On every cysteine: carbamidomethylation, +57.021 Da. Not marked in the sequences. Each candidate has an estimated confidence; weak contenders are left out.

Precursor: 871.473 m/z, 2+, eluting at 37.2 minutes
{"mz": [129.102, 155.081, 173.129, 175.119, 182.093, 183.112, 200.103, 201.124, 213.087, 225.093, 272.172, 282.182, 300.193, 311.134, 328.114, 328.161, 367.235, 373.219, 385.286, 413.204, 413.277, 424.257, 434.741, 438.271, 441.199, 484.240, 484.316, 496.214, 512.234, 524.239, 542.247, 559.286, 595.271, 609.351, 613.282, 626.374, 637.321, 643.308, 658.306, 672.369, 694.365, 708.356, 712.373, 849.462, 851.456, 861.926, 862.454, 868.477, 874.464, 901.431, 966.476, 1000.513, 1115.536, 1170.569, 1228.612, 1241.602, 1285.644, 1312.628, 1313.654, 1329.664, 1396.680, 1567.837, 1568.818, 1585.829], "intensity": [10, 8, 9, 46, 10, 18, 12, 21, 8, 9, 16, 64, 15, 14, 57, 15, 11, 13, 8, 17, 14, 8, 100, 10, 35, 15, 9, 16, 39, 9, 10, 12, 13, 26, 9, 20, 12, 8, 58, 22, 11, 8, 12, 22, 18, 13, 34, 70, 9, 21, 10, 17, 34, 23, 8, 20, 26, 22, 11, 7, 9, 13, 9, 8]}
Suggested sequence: VTVIAAGFDGGQPPTRR
Confidence: high
Explained intensity: 41%
Bond coverage: 7 of 16
Order not fixed by the main ion series: V1-T2, A6-D9, G10-Q12, P13-R16
Ion assignments:
175.119,y1+
626.374,y5+
868.477,y8+
434.741,y8++
1329.664,y13+
201.124,b2+
300.193,b3+
413.277,b4+
484.316,b5+
874.464,b9+
1567.837,b16+
609.351,y5-NH3+
851.456,y8-NH3+
966.476,y9-NH3+
1170.569,y11-NH3+
1241.602,y12-NH3+
183.112,b2-H2O+
282.182,b3-H2O+
173.129,a2+
200.103,int AAG

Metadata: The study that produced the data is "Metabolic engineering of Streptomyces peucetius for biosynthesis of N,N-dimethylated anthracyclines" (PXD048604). Sample: Streptomyces peucetius subsp. caesius. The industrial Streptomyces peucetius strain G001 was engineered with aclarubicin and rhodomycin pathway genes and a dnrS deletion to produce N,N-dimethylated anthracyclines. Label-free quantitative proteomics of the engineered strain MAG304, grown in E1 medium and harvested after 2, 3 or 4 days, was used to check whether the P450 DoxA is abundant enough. enzyme=trypsin. The mass spectrometer used was Q Exactive HF, with HCD as the fragmentation method.